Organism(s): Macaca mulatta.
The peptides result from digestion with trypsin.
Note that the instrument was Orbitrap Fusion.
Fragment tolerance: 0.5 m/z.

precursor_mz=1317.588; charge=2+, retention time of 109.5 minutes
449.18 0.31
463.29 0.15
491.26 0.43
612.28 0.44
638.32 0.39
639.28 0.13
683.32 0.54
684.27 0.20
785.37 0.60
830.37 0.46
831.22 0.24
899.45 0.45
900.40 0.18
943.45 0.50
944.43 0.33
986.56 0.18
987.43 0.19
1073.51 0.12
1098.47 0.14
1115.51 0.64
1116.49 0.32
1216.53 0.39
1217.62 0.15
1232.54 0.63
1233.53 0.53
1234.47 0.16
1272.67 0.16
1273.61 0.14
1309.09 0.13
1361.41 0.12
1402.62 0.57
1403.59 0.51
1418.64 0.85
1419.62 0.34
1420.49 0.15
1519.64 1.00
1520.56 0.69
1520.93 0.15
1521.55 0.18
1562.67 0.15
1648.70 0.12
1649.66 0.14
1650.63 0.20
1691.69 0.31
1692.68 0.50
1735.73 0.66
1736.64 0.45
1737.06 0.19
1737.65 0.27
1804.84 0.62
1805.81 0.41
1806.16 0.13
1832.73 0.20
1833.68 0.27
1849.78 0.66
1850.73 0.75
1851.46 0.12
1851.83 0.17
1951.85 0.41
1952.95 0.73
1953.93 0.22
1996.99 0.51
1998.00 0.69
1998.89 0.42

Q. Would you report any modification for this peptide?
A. Yes, a TMTpro tag on the N-terminus, carbamidomethylation on C10 and carbamidomethylation on C18.

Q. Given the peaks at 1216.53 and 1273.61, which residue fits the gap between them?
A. Here the gap is 57.08, a match for glycine (G) with its residue mass of 57.02.

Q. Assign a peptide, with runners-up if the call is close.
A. [TMTpro]-WFFNSETGEC[Carbamidomethyl]ELFAYGGC[Carbamidomethyl]R, probability 99%

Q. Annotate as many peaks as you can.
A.
y13 1519.64
y12 1418.64
y16 M+1 1850.73
y13 M+1 1520.56
y17 M+1 1998.00
y16 1849.78
y15 1735.73
b6 1115.51
y10 1232.54
b12 1804.84
b3 785.37
b9 1402.62
y6 683.32
y10 M+1 1233.53
y17 1996.99
b9 M+1 1403.59
y8 943.45
y7 830.37
y15 M+1 1736.64
b4 899.45
y5 612.28
b1 491.26
b13 1951.85
b12 M+1 1805.81
b2 638.32
b7 1216.53
y12 M+1 1419.62
y8 M+1 944.43
b6 M+1 1116.49
y4 449.18
b11 1691.69
y16-NH3 M+1 1833.68
y7 M+1 831.22
y16-NH3 1832.73
y6 M+1 684.27
b4 M+1 900.40
b5 986.56
b10 1562.67
b7 M+1 1217.62
a1 463.29
b6-NH3 1098.47
b8 1273.61
y14 M+1 1649.66
b2 M+1 639.28
y14 1648.70